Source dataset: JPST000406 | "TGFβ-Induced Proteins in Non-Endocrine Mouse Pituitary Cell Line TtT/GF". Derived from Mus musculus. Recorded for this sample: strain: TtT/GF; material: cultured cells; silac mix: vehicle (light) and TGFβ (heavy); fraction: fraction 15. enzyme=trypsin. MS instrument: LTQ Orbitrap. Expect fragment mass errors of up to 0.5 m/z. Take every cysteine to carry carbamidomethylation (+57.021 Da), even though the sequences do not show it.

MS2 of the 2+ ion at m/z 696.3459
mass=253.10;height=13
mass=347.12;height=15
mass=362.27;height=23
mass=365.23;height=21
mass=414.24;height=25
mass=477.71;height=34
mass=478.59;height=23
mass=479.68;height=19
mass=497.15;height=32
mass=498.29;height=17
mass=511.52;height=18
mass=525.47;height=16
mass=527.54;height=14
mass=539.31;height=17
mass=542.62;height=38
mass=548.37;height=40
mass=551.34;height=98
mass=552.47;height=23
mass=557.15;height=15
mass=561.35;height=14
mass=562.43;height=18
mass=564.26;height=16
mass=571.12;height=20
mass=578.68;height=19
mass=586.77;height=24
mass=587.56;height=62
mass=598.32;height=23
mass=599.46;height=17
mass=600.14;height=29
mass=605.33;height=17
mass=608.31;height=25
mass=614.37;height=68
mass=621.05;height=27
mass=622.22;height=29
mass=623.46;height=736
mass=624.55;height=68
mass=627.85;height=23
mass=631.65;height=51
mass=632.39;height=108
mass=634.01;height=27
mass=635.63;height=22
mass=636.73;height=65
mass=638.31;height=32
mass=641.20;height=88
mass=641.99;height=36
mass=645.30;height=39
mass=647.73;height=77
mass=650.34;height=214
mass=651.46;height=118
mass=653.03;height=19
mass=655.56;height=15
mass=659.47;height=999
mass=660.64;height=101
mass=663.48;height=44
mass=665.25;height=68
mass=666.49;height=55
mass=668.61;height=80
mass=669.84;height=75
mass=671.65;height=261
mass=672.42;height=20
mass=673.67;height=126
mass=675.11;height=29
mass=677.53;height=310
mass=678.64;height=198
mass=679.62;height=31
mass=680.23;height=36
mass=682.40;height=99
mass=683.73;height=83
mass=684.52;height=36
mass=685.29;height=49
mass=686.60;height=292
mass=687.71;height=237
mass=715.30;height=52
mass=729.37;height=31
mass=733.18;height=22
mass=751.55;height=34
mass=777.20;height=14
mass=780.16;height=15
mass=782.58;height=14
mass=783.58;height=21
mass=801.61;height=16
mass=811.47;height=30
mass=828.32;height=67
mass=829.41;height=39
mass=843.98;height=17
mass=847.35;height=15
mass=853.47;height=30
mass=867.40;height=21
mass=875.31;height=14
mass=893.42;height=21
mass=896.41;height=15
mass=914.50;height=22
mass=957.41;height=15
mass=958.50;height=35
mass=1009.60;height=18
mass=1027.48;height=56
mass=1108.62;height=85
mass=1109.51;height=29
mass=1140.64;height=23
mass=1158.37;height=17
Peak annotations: y5 at 641.20, y7 +CL at 914.50, y8 +I at 1027.48, y9 +I at 1140.64, b3 +HNI at 365.23, b5 +IC at 638.31, b6 +L at 751.55, b9 +QND at 1108.62, b10^2 +H at 623.46, b9 isotope at 1109.51
Candidate: HNIICLQNDHK
Estimated confidence: 0.90
Formula: C58H94N20O18S | Theoretical neutral mass: 1390.6776 Da | Matched intensity: 17% | Bonds covered: 7 of 10